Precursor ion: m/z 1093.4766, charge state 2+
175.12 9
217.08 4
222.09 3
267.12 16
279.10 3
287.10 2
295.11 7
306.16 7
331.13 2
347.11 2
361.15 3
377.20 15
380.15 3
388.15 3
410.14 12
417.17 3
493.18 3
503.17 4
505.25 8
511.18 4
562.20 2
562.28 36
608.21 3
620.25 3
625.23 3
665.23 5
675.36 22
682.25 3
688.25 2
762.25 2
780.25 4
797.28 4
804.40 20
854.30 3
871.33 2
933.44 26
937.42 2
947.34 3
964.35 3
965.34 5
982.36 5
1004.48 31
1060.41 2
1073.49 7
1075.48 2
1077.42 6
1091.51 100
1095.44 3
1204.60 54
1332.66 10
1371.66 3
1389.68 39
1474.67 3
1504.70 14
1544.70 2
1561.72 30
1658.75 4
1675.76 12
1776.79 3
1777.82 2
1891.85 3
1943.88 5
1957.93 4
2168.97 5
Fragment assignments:
mz,ion
175.12,y1
217.08,internal DT
267.12,a2
279.10,internal YD
287.10,internal NGD
295.11,b2
306.16,y2
331.13,internal DTN
377.20,y3
380.15,internal YDT
388.15,internal DTNG
410.14,b3
493.18,b4-18
505.25,y4
511.18,b4
562.28,y5
608.21,b5-17
625.23,b5
665.23,b6-17
675.36,y6
682.25,b6
780.25,b7-17
797.28,b7
804.40,y7
854.30,b8
933.44,y8
937.42,y18-18^2+
964.35,b9-18
965.34,b9-17
982.36,b9
1004.48,y9
1073.49,y10-18
1077.42,b10-18
1091.51,y10
1095.44,b10
1204.60,y11
1332.66,y12
1371.66,y13-18
1389.68,y13
1504.70,y14
1544.70,y15-17
1561.72,y15
1658.75,y16-17
1675.76,y16
1891.85,y18
Peptide matches:
1. MYDTNGDGQISAEELGQAMR: 99%
PTMs: none
Calculated monoisotopic mass: 2184.9416 Da
Precursor mass error: -1.3 ppm
Bond coverage: 18 of 19
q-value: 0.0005
Protein match: EF-hand domain-containing protein (NEMVEDRAFT_v1g161862, A7RRE8)
Neutral mass: 2184.939 Da
Order not shown by the fragments: M1-Y2

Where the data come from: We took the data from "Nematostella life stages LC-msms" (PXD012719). Source organism: Nematostella vectensis. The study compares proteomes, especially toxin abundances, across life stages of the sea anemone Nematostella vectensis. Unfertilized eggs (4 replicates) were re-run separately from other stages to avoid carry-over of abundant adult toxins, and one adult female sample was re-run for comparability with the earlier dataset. Proteins were digested with trypsin. Data acquired on Q Exactive. Fragments with a clear isotope pattern were recalculated as singly charged ions.